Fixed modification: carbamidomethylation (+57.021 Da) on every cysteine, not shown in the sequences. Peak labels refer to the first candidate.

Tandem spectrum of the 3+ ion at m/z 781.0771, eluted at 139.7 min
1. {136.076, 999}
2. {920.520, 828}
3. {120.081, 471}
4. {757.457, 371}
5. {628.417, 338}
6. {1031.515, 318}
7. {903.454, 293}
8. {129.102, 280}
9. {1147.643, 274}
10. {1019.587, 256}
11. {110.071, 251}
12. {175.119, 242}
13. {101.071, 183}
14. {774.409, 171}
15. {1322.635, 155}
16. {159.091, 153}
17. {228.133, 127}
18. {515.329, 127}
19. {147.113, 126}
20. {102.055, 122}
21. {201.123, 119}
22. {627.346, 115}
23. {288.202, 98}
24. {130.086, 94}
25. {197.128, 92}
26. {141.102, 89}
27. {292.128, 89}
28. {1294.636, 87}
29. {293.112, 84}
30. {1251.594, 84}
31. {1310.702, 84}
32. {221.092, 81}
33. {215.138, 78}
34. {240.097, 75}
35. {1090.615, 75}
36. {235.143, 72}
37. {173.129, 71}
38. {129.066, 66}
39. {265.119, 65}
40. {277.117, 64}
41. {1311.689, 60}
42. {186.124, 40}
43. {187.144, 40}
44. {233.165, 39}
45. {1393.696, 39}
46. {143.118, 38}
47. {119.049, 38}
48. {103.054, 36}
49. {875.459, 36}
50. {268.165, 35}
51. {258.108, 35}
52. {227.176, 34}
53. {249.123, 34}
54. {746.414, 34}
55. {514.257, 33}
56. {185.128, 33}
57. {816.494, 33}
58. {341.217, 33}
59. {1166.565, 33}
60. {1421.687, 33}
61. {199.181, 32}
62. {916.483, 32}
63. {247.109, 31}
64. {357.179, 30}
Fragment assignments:
  175.119 y1 +R
  288.202 y2 +L
  515.329 y4 +NI
  628.417 y5 +I
  757.457 y6 +E
  920.520 y7 +Y
  1019.587 y8 +V
  1090.615 y9 +A
  1147.643 y10 +G
  1310.702 y11 +Y
  514.257 b4
  627.346 b5 +L
  774.409 b6 +F
  903.454 b7 +E
  1031.515 b8 +Q
  1251.594 b10 +YG
  1322.635 b11 +A
  1421.687 b12 +V
  249.123 b4-NH3 2+
  201.123 a2
  746.414 a6
  875.459 a7
  1294.636 a11
  129.066 GA internal
  199.181 IL-CO internal
  221.092 YG internal
  227.176 IL internal
  228.133 IN internal
  240.097 EQ-H2O internal
  258.108 EQ internal
  265.119 YE-CO internal
  277.117 FE internal
  292.128 QY internal
  293.112 YE internal
  341.217 INI internal
  357.179 EIN internal
  101.071 Imm-Q
  102.055 Imm-E
  120.081 Imm-F
  136.076 Imm-Y
ID: DLRELFEQYGAVYEINILR - 99%
Modifications: none
Formula: C107H165N27O32
Theoretical neutral mass: 2340.2114 Da
Mass error: -0.8 ppm
Bond coverage: 14 of 18
Source protein: CUGBP Elav-like family member 1 (Celf1, P28659)
Location: 31-49
Species: Mus musculus
Order not fixed by the main ion series: D1-E4, N16-I17

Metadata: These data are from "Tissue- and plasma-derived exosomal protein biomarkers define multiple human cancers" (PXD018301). Species listed for the study: Homo sapiens and Mus musculus. The study profiles the proteome of exosomes and exomeres from cancer cell lines, tissue explants, plasma and other bodily fluids to find pan-exosome markers and cancer-specific exosomal protein biomarkers. The enzyme used for digestion was trypsin. These are HCD spectra.